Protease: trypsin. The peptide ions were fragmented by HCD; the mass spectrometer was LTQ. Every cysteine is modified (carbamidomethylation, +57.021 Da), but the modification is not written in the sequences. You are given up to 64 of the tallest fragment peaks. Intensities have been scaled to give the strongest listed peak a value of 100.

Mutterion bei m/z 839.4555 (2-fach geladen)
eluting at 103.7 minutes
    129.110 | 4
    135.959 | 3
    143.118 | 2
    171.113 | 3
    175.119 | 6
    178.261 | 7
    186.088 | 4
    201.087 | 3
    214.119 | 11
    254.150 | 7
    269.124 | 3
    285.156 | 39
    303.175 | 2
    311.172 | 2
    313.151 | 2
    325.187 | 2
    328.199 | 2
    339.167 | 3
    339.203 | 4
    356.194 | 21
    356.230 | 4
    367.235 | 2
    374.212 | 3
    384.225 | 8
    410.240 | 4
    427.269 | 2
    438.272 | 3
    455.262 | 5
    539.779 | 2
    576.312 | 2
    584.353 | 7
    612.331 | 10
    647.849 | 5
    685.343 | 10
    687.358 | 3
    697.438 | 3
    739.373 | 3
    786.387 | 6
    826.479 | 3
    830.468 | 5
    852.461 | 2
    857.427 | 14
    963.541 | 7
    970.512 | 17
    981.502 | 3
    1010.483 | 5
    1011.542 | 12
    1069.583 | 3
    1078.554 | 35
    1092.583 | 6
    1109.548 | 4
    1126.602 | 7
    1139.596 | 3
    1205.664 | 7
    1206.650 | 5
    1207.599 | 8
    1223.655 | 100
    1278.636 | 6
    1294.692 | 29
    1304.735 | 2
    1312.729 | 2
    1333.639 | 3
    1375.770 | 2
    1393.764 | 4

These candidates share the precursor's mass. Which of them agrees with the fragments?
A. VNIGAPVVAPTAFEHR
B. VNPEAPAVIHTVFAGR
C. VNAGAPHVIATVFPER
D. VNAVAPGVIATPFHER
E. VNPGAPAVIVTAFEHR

D, sequence VNAVAPGVIATPFHER. Series b and y, matched ions: 10 for A, 4 for B, 4 for C, 16 for D and 3 for E.

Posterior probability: 99%
Assignments: 143.118 internal AV-28; 171.113 internal AV; 175.119 y1; 186.088 internal NA; 214.119 b2; 254.150 internal PGV; 285.156 b3; 325.187 internal VAPG; 339.203 internal AVAP; 356.194 internal NAVA; 356.230 a4; 367.235 internal PGVI; 384.225 b4; 427.269 a5; 438.272 internal PGVIA; 455.262 b5; 612.331 y11(2+); 647.849 y12(2+); 685.343 y5; 786.387 y6; 857.427 y7; 970.512 y8; 1069.583 y9; 1126.602 y10; 1223.655 y11; 1294.692 y12; 1393.764 y13